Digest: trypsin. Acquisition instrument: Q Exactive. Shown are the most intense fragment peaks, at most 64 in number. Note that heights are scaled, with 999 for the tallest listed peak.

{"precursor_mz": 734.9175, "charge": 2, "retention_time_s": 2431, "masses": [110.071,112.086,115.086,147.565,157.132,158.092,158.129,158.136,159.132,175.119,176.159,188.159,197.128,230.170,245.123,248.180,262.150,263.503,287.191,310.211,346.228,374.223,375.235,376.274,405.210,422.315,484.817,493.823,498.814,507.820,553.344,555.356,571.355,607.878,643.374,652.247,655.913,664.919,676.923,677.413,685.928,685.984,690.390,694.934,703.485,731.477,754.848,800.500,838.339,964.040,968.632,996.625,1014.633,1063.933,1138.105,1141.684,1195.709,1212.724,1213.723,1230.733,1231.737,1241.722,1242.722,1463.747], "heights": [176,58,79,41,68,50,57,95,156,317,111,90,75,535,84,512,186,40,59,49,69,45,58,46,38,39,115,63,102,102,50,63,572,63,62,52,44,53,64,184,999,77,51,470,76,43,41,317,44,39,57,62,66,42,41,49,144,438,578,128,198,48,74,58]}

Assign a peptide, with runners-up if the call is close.
[TMT6plex]-GSK[TMT6plex]S[Phospho]PVISR [99%]

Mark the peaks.
m/z 685.928: prec-H3PO4^2
m/z 571.355: y5
m/z 230.170: whole tag
m/z 175.119: y1
m/z 800.500: b4-H3PO4
m/z 262.150: y2
m/z 498.814: b6-H3PO4^2
m/z 245.123: y2-NH3
m/z 703.485: a3
m/z 346.228: a2
m/z 555.356: b7-H3PO4^2
m/z 996.625: b6-H3PO4
m/z 287.191: b1
m/z 112.086: immonium R-NH3
m/z 375.235: y3
m/z 158.092: y1-NH3
m/z 553.344: y5-H2O
m/z 310.211: internal PVI
m/z 374.223: b2
m/z 731.477: b3

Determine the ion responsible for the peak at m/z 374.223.
The peak at m/z 374.223 is assigned to b2, which represents the first 2 residues (GS), charge 1+.